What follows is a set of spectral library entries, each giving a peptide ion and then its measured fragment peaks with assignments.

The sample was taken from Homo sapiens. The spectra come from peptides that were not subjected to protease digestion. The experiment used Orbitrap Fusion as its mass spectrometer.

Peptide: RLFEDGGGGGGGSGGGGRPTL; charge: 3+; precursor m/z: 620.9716
115.050 2 int(GG)
120.081 3 imm F
129.102 5
145.061 2 int(GS)
172.072 2 int(GGG)
173.479 2
180.102 2
199.108 2 int(PT)
225.171 2
226.156 2
270.193 2 b2
328.173 2 int(GGGR)
330.203 9 y3
357.699 3 y8(2+)
359.681 2 b6(2+)
379.185 2 b7-H2O(2+)
407.698 2 b8-H2O(2+)
417.262 3 b3
429.726 3 y10(2+)
445.213 5 b9(2+)
473.723 4 b10(2+)
477.746 2 y12-H2O(2+)
543.326 7 y5
546.304 4 b4
551.750 3
565.253 5 b13-H2O(2+)
584.758 2
600.348 14 y6
602.772 5 b14(2+)
614.030 3
614.968 9 prec-H2O(3+)
617.289 2
631.282 4 b15(2+)
644.306 3 b5-NH3
657.371 28 y7
659.789 2 b16(2+)
661.332 6 b5
714.391 44 y8
718.356 3 b6
757.362 4 b7-H2O
775.375 4 b7
801.421 20 y9
832.396 11 b8
840.434 4 y10-H2O
858.444 8 y10
861.418 2 a9
865.404 2 b20(2+)
889.419 15 b9
915.465 7 y11
918.445 3 a10
946.441 8 b10
979.521 6
1000.572 4
1003.461 14 b11
1032.493 4 a12
1060.484 20 b12
1147.517 31 b13
1186.527 12 b14-H2O
1220.525 10
1239.633 22
1531.702 38 b18
1824.887 5
1842.887 81
1860.912 100
Chance of being right: 0.99